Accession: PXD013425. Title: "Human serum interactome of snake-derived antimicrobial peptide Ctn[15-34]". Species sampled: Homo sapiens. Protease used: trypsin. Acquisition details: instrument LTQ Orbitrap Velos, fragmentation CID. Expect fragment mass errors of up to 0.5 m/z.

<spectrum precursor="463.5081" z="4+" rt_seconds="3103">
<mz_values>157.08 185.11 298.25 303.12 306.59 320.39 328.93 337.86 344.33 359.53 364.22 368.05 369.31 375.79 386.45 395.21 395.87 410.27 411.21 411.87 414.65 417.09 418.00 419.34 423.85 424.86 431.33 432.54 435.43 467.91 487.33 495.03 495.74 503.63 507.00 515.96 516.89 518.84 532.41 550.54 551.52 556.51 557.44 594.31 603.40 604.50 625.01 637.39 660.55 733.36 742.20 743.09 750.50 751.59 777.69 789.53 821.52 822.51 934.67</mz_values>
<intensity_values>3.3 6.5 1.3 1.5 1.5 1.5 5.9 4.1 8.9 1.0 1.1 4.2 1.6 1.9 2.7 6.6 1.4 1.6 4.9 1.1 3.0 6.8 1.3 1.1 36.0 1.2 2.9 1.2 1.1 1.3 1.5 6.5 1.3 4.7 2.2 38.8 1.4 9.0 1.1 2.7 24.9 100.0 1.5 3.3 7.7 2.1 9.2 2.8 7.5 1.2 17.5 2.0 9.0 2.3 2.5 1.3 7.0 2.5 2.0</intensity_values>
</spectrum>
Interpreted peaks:
ion	m/z
y3+ +KRK	431.33
y5++ +QD	337.86
y7++ +GN(+0.98)	423.85
y9++ +LA	515.96
y9+++	344.33
y10++ +A	551.52
y11++ +F	625.01
y12++ +A	660.55
y13++ +Y	742.20
y14++ +A	777.69
y14+++	518.84
y15+++ +L	556.51
b2+ +AL	185.11
b6+	603.40
b7+ +F	750.50
b8+ +A	821.52
b9+ +L	934.67
b6+ isotope	604.50
b7+ isotope	751.59
b8+ isotope	822.51
Proposed sequence: ALLAYAFALAGN(+0.98)QDKRK, 0.75; ALLAYAFALAGNQ(+0.98)DKRK, 0.20
Protein match: Alpha-2-macroglobulin (A2M, P01023)
Organism: Homo sapiens